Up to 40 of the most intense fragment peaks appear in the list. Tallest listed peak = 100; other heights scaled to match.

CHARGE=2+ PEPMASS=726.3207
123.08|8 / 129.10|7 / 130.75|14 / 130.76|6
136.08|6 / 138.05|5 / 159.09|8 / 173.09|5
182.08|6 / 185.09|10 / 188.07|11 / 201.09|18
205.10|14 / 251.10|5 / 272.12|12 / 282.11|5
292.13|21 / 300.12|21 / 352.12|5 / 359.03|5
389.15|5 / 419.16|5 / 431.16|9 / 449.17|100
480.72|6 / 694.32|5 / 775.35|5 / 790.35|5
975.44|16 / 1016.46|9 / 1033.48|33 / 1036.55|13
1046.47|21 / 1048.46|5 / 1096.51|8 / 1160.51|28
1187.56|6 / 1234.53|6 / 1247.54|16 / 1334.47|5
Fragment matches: 205.10 = y1 +W | 292.13 = y2 +S | 1033.48 = y11 | 201.09 = b2 +AE | 272.12 = b3 +A | 419.16 = b4 +M(+15.99) | 790.35 = b8 | 975.44 = b11 +GGA | 1046.47 = b12 +A | 1160.51 = b13 +N | 1247.54 = b14 +S | 389.15 = y3-NH3 | 1016.46 = y11-NH3 | 1187.56 = y13-CH4SO | 1234.53 = y13-NH3 | 1096.51 = b13-CH4SO | 173.09 = a2 | 694.32 = prec-CH4SO++ | 159.09 = Imm-W
Best hit: AEAM(+15.99)GSARGGAANSW
Posterior probability: 99%
Competing matches: none
Modified residues: oxidation on M4; Monoisotopic mass: 1450.6259 Da; Bond coverage: 8 of 14; Precursor neutral mass: 1450.627 Da; Residues whose order the peaks leave open: A1-E2, G5-R8, G9-A11

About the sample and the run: Sample origin: Homo sapiens. Sample conditions: material: xenograft tumor from NSG mouse; clinical group: acute myeloid leukemia; extract: MHC class I peptides. Protease digestion: not performed. The mass spectrometer was Q Exactive HF.